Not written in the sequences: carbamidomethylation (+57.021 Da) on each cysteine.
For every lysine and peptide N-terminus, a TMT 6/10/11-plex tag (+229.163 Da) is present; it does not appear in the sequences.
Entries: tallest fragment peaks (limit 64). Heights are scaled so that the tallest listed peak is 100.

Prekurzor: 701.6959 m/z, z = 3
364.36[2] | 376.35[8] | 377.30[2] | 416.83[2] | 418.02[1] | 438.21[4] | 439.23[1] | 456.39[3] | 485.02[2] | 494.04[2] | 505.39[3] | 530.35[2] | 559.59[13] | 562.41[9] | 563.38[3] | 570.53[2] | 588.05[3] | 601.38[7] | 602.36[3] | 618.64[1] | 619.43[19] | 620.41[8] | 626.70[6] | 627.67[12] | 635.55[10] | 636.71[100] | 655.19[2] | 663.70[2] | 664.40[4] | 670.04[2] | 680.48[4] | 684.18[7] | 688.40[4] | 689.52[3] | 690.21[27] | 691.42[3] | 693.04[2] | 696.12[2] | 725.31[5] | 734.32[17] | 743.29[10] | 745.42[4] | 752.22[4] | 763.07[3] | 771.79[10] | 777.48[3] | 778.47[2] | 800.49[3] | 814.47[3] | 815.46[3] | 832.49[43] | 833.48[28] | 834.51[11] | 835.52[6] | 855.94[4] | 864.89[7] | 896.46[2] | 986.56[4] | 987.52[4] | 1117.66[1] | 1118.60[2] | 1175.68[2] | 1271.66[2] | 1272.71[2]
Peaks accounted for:
376.35 y1 +K
505.39 y2 +E
562.41 y3 +G
619.43 y4 +G
777.48 y6 +SA
834.51 y7 +G
1117.66 y10 +PGE
559.59 y10^2
588.05 y11^2 +G
1271.66 y12 +P
636.71 y12^2
530.35 b4
688.40 b6 +AS
745.42 b7 +G
832.49 b8 +S
986.56 b10 +PG
635.55 b13^2 +PGE
771.79 b17^2
627.67 y12-18^2 or y12-17^2
734.32 b16-18^2 or b16-17^2
377.30 y1 isotope
563.38 y3 isotope
620.41 y4 isotope
833.48 b8 isotope
835.52 y7 isotope
Sequence: AASAASGSPGPGEGSAGGEK
Confidence: 0.99
Other possibilities: none in contention
Mods: only the fixed ones; Chemical formula: C81[13C]8H145N23[15N]2O33; Theoretical neutral mass: 2102.0646 Da; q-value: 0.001; Protein match: Transcription intermediary factor 1-beta (TRIM28, Q13263); Residues: 12-31; Protein's organism: Homo sapiens; Precursor neutral mass: 2102.066 Da

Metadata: The sample was taken from Homo sapiens. The study develops small-molecule molecular glues that reprogram the CRL4-CRBN E3 ligase to degrade the Treg transcription factor Helios. Global proteomics in Jurkat cells treated with DMSO (triplicate) or 1 µM of compound ALV1 or ALV2 for 4 hours assesses degradation selectivity, with all conditions multiplexed in one TMT 11-plex pool analysed as 24 fractions. Sample details: run type: fraction series; strain: Jurkat; material: cells; health: T-cell acute lymphoblastic leukemia cell line; time: 4 hours; tmt channels: vehicle (DMSO) x3, ALV1 1 µM, ALV2 1 µM; fraction: 10. Digestion protease: trypsin. MS2 spectra: CID, acquired on Orbitrap Fusion Lumos. MS2 resolution: low (0.5 m/z tolerance).